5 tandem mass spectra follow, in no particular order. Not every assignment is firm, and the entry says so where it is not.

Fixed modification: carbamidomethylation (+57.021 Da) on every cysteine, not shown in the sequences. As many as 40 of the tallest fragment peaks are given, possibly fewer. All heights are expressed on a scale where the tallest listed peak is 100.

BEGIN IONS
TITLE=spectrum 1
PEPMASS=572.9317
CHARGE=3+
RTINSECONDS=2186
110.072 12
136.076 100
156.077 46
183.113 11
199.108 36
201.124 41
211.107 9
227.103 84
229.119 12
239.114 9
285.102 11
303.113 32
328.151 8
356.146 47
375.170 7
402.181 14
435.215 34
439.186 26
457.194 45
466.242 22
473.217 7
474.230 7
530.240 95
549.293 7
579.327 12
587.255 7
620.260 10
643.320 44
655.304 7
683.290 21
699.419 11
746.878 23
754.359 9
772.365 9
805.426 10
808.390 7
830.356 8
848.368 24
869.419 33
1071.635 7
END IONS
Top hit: EVYPEETPELGAVM[Oxidation]H 99%
Modifications: oxidation on M14
From protein: Glycosaminoglycan xylosylkinase (FAM20B, O75063)
Location: 75-89
Organism: Homo sapiens
Precursor neutral mass: 1715.773 Da
Order not fixed by the main ion series: E1-V2, Y3-T7
Peak assignments:
y1 +H 156.077
y2 +M[Oxidation] 303.113
y3 +V 402.181
y4 +A 473.217
y5 +G 530.240
y6 +L 643.320
y7 +E 772.365
y8 +P 869.419
y8²⁺ 435.215
b2 +EV 229.119
b7 848.368
y2-CH4SO 239.114
y2-H2O 285.102
y5-CH4SO 466.242
y6-CH4SO 579.327
y7-H2O 754.359
y8-CH4SO 805.426
b2-H2O 211.107
b7-H2O 830.356
a2 201.124
int(TP) 199.108
int(PE) 227.103
int(ETP) 328.151
int(PEE) 356.146
int(GAVM[Oxidation]) 375.170
int(PEET) 457.194
int(PEETPE) 683.290
immonium H 110.072
immonium Y 136.076

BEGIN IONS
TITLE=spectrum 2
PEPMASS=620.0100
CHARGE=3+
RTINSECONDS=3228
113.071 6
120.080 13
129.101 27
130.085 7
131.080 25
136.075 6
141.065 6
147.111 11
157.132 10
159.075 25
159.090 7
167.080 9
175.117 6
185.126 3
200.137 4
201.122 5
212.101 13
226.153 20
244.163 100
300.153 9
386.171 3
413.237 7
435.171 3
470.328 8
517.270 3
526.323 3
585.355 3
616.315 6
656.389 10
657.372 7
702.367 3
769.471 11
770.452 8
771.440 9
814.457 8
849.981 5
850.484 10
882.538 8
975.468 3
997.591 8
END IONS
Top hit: ASASSTNLKDILADLIPK at M+1 90%
Modifications: none
From protein: Citrate synthase, mitochondrial (CS, O75390)
Location: 26-43
Organism: Homo sapiens
Precursor neutral mass: 1857.008 Da (M+1 peak)
Order not fixed by the main ion series: A1-S2, S4-K9
Peak assignments:
y1 +K 147.111
y2 +P 244.163
y4 +LI 470.328
y5 +D 585.355
y6 +A 656.389
y7 +L 769.471
y9 +DI 997.591
y15²⁺ 814.457
y16²⁺ +A 849.981
b2 +AS 159.075
b10 975.468
y1-H2O 129.101
y1-NH3 130.085
y2-H2O 226.153
b2-H2O 141.065
b3-H2O 212.101
b5-H2O 386.171
a2 131.080
int(LA-CO) 157.132
int(LA) 185.126
int(LAD) 300.153
int(DILA) 413.237
y16²⁺ iso1 850.484

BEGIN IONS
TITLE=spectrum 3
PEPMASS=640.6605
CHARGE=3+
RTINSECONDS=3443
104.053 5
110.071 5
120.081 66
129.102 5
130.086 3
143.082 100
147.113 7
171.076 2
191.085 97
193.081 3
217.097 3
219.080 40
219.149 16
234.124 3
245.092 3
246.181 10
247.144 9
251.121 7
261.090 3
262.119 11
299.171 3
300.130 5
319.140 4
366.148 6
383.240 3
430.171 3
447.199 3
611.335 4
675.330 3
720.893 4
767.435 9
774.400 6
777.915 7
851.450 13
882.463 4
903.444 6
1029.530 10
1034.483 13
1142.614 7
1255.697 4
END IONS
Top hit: SMFNGQLLFDRPMHVK 99%
Modifications: none
From protein: Heterogeneous nuclear ribonucleoprotein M (HNRNPM, P52272)
Location: 262-277
Organism: Homo sapiens
Precursor neutral mass: 1918.960 Da
Order not fixed by the main ion series: S1-M2, G5-Q6, P12-M13
Peak assignments:
y1 +K 147.113
y2 +V 246.181
y3 +H 383.240
y5 +PM 611.335
y6 +R 767.435
y7 +D 882.463
y8 +F 1029.530
y9 +L 1142.614
y10 +L 1255.697
y12²⁺ +GQ 720.893
y13²⁺ +N 777.915
y14²⁺ +F 851.450
b2 +SM 219.080
b3 +F 366.148
y1-H2O 129.102
y1-NH3 130.086
a2 191.085
int(FN-CO) 234.124
int(FN) 262.119
int(GQL) 299.171
int(NGQ) 300.130
int(FNG) 319.140
int(FNGQ) 447.199
immonium M 104.053
immonium H 110.071
immonium F 120.081

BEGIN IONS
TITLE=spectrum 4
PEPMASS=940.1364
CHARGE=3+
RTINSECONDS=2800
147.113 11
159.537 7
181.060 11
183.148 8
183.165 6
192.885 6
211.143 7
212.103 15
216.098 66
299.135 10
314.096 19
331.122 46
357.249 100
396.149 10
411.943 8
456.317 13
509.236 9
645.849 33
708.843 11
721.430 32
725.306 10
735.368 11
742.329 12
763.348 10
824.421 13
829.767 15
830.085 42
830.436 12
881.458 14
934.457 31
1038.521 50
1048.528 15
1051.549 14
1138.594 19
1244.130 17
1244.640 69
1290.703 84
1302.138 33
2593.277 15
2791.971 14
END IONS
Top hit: SQDPNSLSNLDQDLPNNMIHQVPIK at M+1 80% / SQDPN[Deamidated]SLSNLDQDLPNNMIHQVPIK 10%
From protein: UDP-glucose:glycoprotein glucosyltransferase 1 (UGGT1, Q9NYU2)
Location: 1442-1466
Organism: Homo sapiens
Precursor neutral mass: 2817.387 Da (M+1 peak)
Peak assignments for the leading candidate:
y1 +K 147.113
y3 +PI 357.249
y4 +V 456.317
y6 +HQ 721.430
y11 1290.703
y11²⁺ 645.849
y15²⁺ 881.458
y18²⁺ +SNL 1038.521
y20²⁺ +SL 1138.594
y22²⁺ +PN 1244.130
b2 +SQ 216.098
b3 +D 331.122
b7 742.329
b3-NH3 314.096
b7-NH3 725.306
int(LP-CO) 183.148
int(LP) 211.143
int(PN) 212.103
int(PNS) 299.135
y22²⁺ iso1 1244.640

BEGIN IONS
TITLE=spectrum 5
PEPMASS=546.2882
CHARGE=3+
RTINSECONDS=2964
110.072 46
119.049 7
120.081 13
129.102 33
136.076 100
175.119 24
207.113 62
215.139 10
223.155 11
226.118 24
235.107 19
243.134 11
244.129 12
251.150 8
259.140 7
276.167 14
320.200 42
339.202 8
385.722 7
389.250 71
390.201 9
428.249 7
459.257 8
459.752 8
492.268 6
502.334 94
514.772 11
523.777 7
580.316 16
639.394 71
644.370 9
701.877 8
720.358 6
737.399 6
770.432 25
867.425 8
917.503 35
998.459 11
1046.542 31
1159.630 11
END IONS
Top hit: YADKLEFMHILTR 99%
Modifications: none
From protein: Caspase-3 (CASP3, P42574)
Location: 226-238
Organism: Homo sapiens
Precursor neutral mass: 1635.843 Da
Order not fixed by the main ion series: none
Peak assignments:
y1 +R 175.119
y2 +T 276.167
y3 +L 389.250
y4 +I 502.334
y5 +H 639.394
y5²⁺ 320.200
y6 +M 770.432
y6²⁺ 385.722
y7 +F 917.503
y7²⁺ 459.257
y8 +E 1046.542
y8²⁺ 523.777
y9 +L 1159.630
y9²⁺ 580.316
y10²⁺ +K 644.370
y11²⁺ +D 701.877
y12²⁺ +A 737.399
b2 +YA 235.107
b6 720.358
b7 +F 867.425
b8 +M 998.459
y2-NH3 259.140
y8-H2O²⁺ 514.772
a2 207.113
int(LT) 215.139
int(HI-CO) 223.155
int(LE) 243.134
int(DK) 244.129
int(HI) 251.150
int(LEF) 390.201
int(ADKL) 428.249
immonium H 110.072
immonium F 120.081
immonium Y 136.076

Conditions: Species: Homo sapiens. The method of fragmentation was HCD.